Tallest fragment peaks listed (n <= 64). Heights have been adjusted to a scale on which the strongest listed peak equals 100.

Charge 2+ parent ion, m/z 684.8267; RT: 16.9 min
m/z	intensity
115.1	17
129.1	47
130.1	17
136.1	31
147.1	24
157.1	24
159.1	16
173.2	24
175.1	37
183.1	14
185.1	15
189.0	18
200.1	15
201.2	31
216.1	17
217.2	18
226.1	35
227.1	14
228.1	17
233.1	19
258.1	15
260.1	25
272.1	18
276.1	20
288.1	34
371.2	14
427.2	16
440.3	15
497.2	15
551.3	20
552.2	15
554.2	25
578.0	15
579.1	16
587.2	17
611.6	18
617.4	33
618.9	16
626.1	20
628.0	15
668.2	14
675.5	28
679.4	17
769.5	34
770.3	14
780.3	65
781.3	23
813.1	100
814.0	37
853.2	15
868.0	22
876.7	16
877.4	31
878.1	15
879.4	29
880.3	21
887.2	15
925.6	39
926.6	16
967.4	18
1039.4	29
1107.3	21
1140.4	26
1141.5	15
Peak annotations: y1 +K = 147.1 | y2 +E = 276.1 | y4 +FQ = 551.3 | y5 +Q = 679.4 | y6 +T = 780.3 | y7 +V = 879.4 | y7 2+ = 440.3 | y8 +C[+57.0215] = 1039.4 | b2 +LS = 201.2 | y1-H2O = 129.1 | y2-H2O = 258.1 | b2-H2O = 183.1 | a2 = 173.2 | y6 iso1 = 781.3 | y7 iso1 = 880.3
Putative IDs:
1. LSEC[+57.0215]VTQFQEK, 0.99
Calculated monoisotopic mass: 1367.6391 Da; Intensity explained: 26%; Bonds covered: 8 of 10; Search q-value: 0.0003; Protein's organism: Drosophila melanogaster; Observed mass: 1367.639 Da; Stretches of unproven order: L1-S2, F8-Q9

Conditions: Species listed for the study: Drosophila melanogaster and Homo sapiens. enzyme=trypsin. Instrument | Orbitrap Fusion. The fragment scans are low resolution (about ±0.5 m/z).